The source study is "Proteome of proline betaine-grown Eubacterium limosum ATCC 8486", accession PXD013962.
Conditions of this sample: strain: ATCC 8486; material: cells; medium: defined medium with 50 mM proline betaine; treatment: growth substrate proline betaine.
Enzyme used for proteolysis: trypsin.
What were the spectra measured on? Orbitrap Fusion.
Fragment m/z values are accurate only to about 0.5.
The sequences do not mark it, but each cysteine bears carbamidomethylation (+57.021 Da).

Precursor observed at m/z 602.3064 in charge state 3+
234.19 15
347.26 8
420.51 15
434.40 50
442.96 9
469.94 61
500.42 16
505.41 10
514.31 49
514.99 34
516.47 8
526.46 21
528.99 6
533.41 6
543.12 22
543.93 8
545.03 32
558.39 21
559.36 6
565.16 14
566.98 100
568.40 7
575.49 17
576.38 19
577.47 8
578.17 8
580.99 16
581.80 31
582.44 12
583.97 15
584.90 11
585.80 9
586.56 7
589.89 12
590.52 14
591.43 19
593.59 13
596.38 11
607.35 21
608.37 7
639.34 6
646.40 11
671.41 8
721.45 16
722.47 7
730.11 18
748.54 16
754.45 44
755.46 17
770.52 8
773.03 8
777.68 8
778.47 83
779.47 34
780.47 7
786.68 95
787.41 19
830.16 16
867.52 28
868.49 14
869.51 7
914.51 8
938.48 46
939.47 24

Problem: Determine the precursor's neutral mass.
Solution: 1803.897 Da, calculated as (m/z − 1.00728) × 3.

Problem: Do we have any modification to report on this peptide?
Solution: No modifications to list.

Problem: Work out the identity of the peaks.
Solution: 234.19 y2 | 347.26 y3 | 607.35 y5 | 721.45 y6 | 778.47 y7 | 938.48 y8 | 469.94 y8++ | 526.46 y9++ | 583.97 y10++ | 568.40 b5 | 754.45 b7 | 867.52 b8 | 434.40 b8++ | 514.31 b9++ | 543.12 b10++ | 730.11 b13++ | 786.68 b14++ | 830.16 b15++ | 505.41 b9-H2O++ | 596.38 precursor-H2O+++ | 608.37 y5 13C | 722.47 y6 13C | 755.46 b7 13C | 779.47 y7 13C | 868.49 b8 13C | 939.47 y8 13C

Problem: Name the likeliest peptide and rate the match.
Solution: FHVAIADICGNPYISK (confident)

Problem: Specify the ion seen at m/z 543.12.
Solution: You are looking at b10++ at m/z 543.12, which corresponds to the first 10 residues (FHVAIADICG), charge 2+.